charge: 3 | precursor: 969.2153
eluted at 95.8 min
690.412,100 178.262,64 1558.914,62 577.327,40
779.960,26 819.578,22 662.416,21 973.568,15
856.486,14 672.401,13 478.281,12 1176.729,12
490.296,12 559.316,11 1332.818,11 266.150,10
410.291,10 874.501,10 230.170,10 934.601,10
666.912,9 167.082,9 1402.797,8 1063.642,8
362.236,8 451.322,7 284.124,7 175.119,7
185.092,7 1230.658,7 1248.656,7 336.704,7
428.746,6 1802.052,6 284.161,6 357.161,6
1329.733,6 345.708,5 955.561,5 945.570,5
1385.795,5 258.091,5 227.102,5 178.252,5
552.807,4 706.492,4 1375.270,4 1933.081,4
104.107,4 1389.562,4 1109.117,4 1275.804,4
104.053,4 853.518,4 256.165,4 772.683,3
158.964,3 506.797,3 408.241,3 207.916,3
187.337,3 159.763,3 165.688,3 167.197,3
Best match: (tmtpro)-GQSLPSVMGSVPEGVLEDIK(tmtpro)VR
Match confidence: 99%
Runners-up: none found
Mods: a TMTpro tag on the N-terminus and a TMTpro tag on K20; Error: +0.0 ppm; Explained intensity: 72%; Bonds covered: 17 of 21; Protein: Actin-related protein 10 (Actr10, Q9QZB7); Protein positions: 192-213
What each peak is: 104.05 is M immonium, 167.08 is int(PS-H2O), 175.12 is y1, 185.09 is int(PS), 227.10 is int(PE), 266.15 is int(PSV-H2O), 284.12 is int(PEG), 284.16 is int(PSV), 362.24 is b1, 410.29 is y4²⁺, 490.30 is b2, 559.32 is b3-H2O, 577.33 is b3, 662.42 is a4, 666.91 is y9²⁺, 672.40 is b4-H2O, 690.41 is b4, 706.49 is y3, 779.96 is y11²⁺, 819.58 is y4, 856.49 is b6-H2O, 874.50 is b6, 934.60 is y5, 945.57 is a7, 955.56 is b7-H2O, 973.57 is b7, 1063.64 is y6, 1176.73 is y7, 1230.66 is b10-H2O, 1248.66 is b10, 1275.80 is y8, 1332.82 is y9, 1558.91 is y11, 1802.05 is y14, 1933.08 is y15

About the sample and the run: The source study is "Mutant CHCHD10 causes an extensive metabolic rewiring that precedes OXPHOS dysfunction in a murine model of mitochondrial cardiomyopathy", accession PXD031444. The sample was sourced from Mus musculus. Experimental condition: material: heart. Digestion enzyme: trypsin. These are HCD spectra acquired on Orbitrap Fusion Lumos.